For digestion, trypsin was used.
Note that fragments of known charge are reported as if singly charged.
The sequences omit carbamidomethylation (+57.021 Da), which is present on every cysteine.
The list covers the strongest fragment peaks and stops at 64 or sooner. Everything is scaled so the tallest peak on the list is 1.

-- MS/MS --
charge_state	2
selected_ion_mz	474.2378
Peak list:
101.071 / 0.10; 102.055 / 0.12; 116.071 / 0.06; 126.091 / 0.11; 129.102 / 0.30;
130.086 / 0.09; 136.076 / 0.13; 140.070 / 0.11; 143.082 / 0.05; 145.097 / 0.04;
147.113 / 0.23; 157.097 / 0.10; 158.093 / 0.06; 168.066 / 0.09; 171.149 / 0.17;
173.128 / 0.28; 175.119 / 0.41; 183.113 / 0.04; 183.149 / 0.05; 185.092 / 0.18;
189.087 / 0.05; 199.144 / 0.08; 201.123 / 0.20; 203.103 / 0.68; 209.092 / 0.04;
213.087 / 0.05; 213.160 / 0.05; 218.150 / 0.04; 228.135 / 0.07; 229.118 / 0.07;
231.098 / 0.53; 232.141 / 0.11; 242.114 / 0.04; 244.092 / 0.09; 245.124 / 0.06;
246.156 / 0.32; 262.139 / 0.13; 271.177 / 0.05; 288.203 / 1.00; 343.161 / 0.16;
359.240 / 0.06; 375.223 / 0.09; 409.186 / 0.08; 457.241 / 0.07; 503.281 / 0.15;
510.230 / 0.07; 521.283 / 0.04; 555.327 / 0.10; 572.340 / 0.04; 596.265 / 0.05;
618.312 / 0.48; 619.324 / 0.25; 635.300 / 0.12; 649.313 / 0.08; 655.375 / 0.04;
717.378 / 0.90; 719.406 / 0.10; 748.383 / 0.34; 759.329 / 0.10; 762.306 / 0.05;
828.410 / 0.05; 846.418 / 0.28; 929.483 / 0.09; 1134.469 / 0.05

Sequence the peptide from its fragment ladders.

The precursor ion at m/z 474.2378 carries charge 2+, so its neutral mass is 946.461 Da.

y-ion series, C-terminus onward, starting at 19.018 (water plus a proton):
y1 147.113: +128.095 = K
y2 262.139: +115.026 = D
y3 375.223: +113.084 = L/I
y4 503.281: +128.058 = Q
y5 618.312: +115.031 = D
y6 717.378: +99.066 = V
y7 846.418: +129.040 = E
From the final y ion to the whole peptide (MH+): 101.05 = T

The peptide in the match is TEVDQIDK, at 946.461 Da by calculation. Caveat: nothing in these steps tells L from I.

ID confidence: 99%
Identified fragments:
| m/z | ion |
|---|---|
| 101.071 | imm(Q) |
| 102.055 | imm(E) |
| 129.102 | y1-H2O+ |
| 130.086 | y1-NH3+ |
| 147.113 | y1+ |
| 203.103 | a2+ |
| 213.087 | b2-H2O+ |
| 231.098 | b2+ |
| 262.139 | y2+ |
| 343.161 | internal VDQ |
| 375.223 | y3+ |
| 503.281 | y4+ |
| 618.312 | y5+ |
| 717.378 | y6+ |
| 828.410 | y7-H2O+ |
| 846.418 | y7+ |